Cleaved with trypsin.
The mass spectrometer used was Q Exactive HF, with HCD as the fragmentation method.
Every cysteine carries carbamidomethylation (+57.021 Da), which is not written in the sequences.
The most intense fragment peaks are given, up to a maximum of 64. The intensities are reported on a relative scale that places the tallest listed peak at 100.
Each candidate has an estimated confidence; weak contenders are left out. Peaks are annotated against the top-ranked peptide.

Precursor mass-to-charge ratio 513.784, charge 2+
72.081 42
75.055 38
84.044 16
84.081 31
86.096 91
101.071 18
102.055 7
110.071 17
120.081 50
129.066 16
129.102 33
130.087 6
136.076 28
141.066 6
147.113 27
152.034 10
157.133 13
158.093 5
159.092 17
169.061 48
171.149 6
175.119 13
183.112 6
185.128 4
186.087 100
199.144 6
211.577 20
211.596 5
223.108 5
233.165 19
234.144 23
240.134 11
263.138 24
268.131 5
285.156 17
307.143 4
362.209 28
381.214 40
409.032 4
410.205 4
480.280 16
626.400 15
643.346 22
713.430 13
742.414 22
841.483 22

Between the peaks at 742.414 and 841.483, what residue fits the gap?
Difference 99.069, in line with valine (V) (residue mass 99.068).

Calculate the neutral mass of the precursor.
By the relation M = (m/z − 1.00728) × 2, M is 1025.553 Da.

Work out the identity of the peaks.
y1+ = 147.11, y2+ = 234.14, y3+ = 381.21, y4+ = 480.28, y5+ = 643.35, y6+ = 742.41, y7+ = 841.48, b2+ = 186.09, b3+ = 285.16, y1-H2O+ = 129.10, y1-NH3+ = 130.09, b2-NH3+ = 169.06, b3-NH3+ = 268.13, a2+ = 158.09, VV-CO internal = 171.15, VV internal = 199.14, VY internal = 263.14, VVY internal = 362.21, YVF internal = 410.21, immonium V = 72.08, immonium Q-NH3 = 84.04, immonium K-NH3 = 84.08, immonium Q = 101.07, immonium F = 120.08, immonium Y = 136.08

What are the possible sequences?
GQVVYVFSK, confident, 99%

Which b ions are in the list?
b2 and b3.

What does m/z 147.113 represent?
m/z 147.113 is assigned as y1+, that is, the last residue (K), charge 1+.

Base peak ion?
At m/z 186.087 the ion is b2+, which denotes the first 2 residues (GQ), charge 1+.

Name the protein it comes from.
Melanoma-derived growth regulatory protein (MIA, Q16674), residues 67 to 75.